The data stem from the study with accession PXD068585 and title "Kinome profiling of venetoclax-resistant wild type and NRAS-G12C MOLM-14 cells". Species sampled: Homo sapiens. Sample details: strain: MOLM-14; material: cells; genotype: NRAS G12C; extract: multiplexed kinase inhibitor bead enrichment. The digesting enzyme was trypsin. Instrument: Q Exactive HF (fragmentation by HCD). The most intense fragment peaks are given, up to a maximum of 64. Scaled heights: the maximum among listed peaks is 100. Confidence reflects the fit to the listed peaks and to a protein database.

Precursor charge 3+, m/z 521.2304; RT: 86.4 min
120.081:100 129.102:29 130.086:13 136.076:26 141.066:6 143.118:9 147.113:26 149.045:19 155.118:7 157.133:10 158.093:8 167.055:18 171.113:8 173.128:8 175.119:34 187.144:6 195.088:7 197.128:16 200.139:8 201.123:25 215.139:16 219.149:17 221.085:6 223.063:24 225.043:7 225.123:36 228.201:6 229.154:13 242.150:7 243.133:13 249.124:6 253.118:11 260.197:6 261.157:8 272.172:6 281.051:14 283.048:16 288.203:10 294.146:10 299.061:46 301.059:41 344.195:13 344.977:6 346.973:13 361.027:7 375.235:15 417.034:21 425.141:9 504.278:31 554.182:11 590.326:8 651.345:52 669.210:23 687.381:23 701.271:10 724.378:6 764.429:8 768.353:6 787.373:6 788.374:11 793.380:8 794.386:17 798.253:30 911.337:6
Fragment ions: immonium F = 120.081, y5 = 651.345, y1 = 175.119, y4 = 504.278, b7 = 798.253, b6 = 669.210, y3 = 375.235, b5 = 554.182, y2 = 288.203, b4 = 425.141, y1-17 = 158.093, y6 = 764.429, b2 = 195.088, b8 = 911.337
Assignment: HGDDEDELFESIR [secure, 99%]
Chemical formula: C65H96N18O27
Mass error: +0.1 ppm
Bond coverage: 10 of 12
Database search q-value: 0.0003
From protein: Protein kinase C delta type (PRKCD, Q05655)
Position in protein: 549-561
Organism: Homo sapiens